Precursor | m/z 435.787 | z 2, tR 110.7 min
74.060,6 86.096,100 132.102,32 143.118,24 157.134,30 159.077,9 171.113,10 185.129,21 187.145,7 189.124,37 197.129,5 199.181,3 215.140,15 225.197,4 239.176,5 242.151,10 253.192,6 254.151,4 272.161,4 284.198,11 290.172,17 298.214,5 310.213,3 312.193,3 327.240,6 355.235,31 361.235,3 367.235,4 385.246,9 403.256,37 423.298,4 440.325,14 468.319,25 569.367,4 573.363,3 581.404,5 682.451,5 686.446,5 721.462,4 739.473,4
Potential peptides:
1) ALIGILTGL (confidence 99%)
Chemical formula: C41H75N9O11
Calculated mass: 869.5586 Da
Backbone bonds with an ion: 7 of 8
Measured neutral mass: 869.559 Da
Peak assignments: y1 at 132.10, y2 at 189.12, y3 at 290.17, y4 at 403.26, y6 at 573.36, y7 at 686.45, b2 at 185.13, b3 at 298.21, b4 at 355.24, b5 at 468.32, b6 at 581.40, b7 at 682.45, b8 at 739.47, y2-H2O at 171.11, y3-H2O at 272.16, y4-H2O at 385.25, b8-H2O at 721.46, a2 at 157.13, a4 at 327.24, a5 at 440.33, int. TG at 159.08, int. LT-CO at 187.15, int. LT-H2O at 197.13, int. LT at 215.14, int. LIG at 284.20, imm T at 74.06, imm L/I at 86.10

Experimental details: Source organism: Homo sapiens. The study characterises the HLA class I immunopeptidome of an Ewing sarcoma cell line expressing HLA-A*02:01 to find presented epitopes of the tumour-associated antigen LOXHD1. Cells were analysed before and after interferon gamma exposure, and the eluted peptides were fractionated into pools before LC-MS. The sample: run type: fraction series; strain: SK-N-MC expressing HLA-A*02:01; material: cells; health: Ewing sarcoma; treatment: interferon gamma; dose: 100 IU/mL; time: 24 h; extract: HLA class I peptides (bb7.2 immunoprecipitation); fraction: 6. The spectra come from peptides that were not subjected to protease digestion. Instrument used: Orbitrap Fusion. Fragmentation used: HCD.